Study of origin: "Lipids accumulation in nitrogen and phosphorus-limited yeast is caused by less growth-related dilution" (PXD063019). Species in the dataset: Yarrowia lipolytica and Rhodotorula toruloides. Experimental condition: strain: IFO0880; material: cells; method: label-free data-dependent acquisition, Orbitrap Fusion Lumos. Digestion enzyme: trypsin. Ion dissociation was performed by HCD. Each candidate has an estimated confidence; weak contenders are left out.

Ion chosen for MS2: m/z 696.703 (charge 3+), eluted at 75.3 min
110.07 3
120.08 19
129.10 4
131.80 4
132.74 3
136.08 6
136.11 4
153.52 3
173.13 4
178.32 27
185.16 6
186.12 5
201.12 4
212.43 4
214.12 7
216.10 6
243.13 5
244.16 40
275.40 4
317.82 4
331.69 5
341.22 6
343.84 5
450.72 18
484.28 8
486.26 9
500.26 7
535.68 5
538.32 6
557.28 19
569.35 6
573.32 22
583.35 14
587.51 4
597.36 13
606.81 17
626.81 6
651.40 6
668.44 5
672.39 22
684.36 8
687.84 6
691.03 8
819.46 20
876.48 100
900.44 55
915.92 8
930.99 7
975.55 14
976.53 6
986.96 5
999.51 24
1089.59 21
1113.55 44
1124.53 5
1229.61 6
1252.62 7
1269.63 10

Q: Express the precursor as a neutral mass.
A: Applying (m/z − 1.00728) × 3 yields 2087.087 Da.

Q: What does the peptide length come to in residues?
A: Peptide length = 19 residues.

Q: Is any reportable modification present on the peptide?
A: No reportable modification.

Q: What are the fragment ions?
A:
244.16  y2
573.32  y5
672.39  y6
819.46  y7
876.48  y8
975.55  y9
1089.59  y10
569.35  b5
684.36  b6
900.44  b8
450.72  b8 2+
999.51  b9
500.26  b9 2+
1113.55  b10
557.28  b10 2+
606.81  b11 2+
1269.63  b12
129.10  y1-H2O
1252.62  b12-NH3
626.81  b12-NH3 2+
691.03  prec-NH3 3+
186.12  internal VN-CO
214.12  internal VN
243.13  internal IE
120.08  immonium F

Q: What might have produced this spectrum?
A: LRGIEDTDVNVGFVLTDPK [0.99]

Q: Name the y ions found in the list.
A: y2, y5, y6, y7, y8, y9 and y10.